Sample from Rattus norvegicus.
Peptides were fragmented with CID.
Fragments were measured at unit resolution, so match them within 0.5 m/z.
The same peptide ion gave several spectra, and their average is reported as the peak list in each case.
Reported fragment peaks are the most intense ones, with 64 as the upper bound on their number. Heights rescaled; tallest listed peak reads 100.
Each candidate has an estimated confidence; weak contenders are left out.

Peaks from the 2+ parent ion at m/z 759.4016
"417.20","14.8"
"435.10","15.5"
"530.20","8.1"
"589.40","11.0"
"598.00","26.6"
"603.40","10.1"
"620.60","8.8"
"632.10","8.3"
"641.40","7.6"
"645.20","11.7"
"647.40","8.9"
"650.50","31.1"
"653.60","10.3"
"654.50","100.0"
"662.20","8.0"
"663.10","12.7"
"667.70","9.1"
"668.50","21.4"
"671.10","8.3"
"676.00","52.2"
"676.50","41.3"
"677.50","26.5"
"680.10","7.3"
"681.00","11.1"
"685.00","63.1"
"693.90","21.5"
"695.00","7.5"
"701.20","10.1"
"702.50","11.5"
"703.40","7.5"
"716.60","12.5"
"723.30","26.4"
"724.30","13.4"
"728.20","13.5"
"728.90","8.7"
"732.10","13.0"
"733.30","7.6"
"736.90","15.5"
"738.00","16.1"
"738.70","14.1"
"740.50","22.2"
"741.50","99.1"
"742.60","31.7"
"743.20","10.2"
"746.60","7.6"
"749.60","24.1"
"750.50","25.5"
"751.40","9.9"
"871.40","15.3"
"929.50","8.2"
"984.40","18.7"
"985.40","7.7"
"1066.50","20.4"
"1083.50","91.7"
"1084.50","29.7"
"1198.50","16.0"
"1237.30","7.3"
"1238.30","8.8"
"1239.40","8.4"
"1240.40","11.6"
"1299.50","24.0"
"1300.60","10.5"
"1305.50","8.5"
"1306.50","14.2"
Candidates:
1. Q[-17.0265]VLQHPGQLVDTSL	confident, 99%
Molecular formula: C67H108N18O22
Calculated mass: 1516.7886 Da
Intensity explained: 37%
Cleavages seen: 10 of 13
Order taken from the database: Q1-V2, P6-G7, S13-L14
Peak labels: y4 or b4-NH3 435.10 | y11^2+ 598.00 | b12-H2O^2+ 641.40 | y6 647.40 | b12^2+ 650.50 | y12^2+ 654.50 | b7 743.20 | parent-H2O^2+ 750.50 | b8 871.40 | y9 929.50 | b9 984.40 | b9 isotope 985.40 | y10 1066.50 | b10 1083.50 | b10 isotope 1084.50 | b11 1198.50 | b12 1299.50 | b12 isotope 1300.60